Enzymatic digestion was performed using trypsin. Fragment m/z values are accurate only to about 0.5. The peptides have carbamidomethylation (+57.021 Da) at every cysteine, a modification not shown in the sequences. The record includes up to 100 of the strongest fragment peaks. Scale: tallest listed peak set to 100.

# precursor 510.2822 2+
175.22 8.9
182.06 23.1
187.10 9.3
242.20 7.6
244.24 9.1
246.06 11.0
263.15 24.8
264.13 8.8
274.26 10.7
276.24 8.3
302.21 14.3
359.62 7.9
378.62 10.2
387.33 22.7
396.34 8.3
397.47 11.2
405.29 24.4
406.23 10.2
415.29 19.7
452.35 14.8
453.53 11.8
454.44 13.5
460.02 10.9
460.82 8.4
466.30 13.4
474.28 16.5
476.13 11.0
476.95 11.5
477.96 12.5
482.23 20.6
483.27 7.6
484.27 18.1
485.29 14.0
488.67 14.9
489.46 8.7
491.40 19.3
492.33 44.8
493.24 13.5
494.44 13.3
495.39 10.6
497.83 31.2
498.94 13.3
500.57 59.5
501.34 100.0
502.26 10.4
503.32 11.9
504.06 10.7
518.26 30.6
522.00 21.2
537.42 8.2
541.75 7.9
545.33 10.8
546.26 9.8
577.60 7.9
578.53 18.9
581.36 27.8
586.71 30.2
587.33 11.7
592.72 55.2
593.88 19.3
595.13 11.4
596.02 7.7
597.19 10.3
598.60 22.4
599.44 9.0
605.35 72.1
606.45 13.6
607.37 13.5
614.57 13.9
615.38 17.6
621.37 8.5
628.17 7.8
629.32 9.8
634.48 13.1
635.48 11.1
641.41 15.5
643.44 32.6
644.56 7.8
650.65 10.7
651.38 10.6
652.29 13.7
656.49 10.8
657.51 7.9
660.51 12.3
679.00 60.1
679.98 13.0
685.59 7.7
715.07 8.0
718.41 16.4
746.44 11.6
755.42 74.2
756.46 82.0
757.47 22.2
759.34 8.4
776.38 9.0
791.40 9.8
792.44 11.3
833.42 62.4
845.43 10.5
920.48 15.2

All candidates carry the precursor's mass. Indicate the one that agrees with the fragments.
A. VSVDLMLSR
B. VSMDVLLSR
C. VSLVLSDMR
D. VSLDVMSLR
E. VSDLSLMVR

Answer: E
Per candidate, the matched b and y ions number 6 for A, 9 for B, 8 for C, 8 for D and 17 for E.

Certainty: firm, 99%
Fragment ions:
m/z 501.34: prec-H2O^2
m/z 605.35: y5
m/z 833.42: y7
m/z 518.26: y4
m/z 405.29: y3
m/z 415.29: b4
m/z 484.27: b5-H2O
m/z 615.38: b6
m/z 718.41: y6
m/z 920.48: y8
m/z 302.21: b3
m/z 606.45: y5 isotope
m/z 746.44: b7
m/z 274.26: y2 or a3
m/z 845.43: b8
m/z 187.10: b2
m/z 175.22: y1
m/z 359.62: y6^2